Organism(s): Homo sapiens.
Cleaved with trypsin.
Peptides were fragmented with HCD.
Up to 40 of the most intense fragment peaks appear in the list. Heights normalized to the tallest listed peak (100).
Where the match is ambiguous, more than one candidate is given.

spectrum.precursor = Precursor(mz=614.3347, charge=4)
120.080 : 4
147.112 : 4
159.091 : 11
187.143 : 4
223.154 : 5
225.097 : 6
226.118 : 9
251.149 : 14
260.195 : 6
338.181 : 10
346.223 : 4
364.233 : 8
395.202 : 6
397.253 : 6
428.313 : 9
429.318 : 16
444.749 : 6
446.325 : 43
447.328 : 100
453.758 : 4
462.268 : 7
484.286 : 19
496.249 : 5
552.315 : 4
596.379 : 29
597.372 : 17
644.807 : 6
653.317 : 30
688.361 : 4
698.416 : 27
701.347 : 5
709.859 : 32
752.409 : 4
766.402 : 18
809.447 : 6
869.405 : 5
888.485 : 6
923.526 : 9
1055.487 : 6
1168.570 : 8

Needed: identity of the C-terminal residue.
It is lysine (K).

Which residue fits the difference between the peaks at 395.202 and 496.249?
Gap of 101.047 observed, consistent with residue mass 101.048 for threonine (T).

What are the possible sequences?
1. (+43.01)-TLHTTASNWLHLIPQTLSHLK | 99%

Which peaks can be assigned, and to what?
- 709.859: b12²⁺
- 653.317: b11²⁺
- 698.416: y6
- 484.286: y4
- 766.402: b13²⁺
- 597.372: y5
- 251.149: int(LH)
- 159.091: imm(W)
- 338.181: int(LSH)
- 923.526: y8
- 226.118: int(PQ)
- 1168.570: b10
- 364.233: int(LHL)
- 462.268: y8²⁺
- 644.807: b11-NH3²⁺
- 397.253: y3
- 225.097: int(SH)
- 809.447: y7-NH3
- 395.202: b3
- 260.195: y2
- 1055.487: b9
- 223.154: int(LH-CO)
- 701.347: b12-NH3²⁺
- 869.405: b8
- 496.249: b4
- 453.758: y8-NH3²⁺
- 147.112: y1

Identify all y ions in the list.
y1, y2, y3, y4, y5, y6 and y8.

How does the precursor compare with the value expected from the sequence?
Against the calculated m/z of 614.3368, the error is -3.4 ppm.

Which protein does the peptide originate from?
Cytoplasmic dynein 1 heavy chain 1 (DYNC1H1, Q14204), residues 4379 to 4399.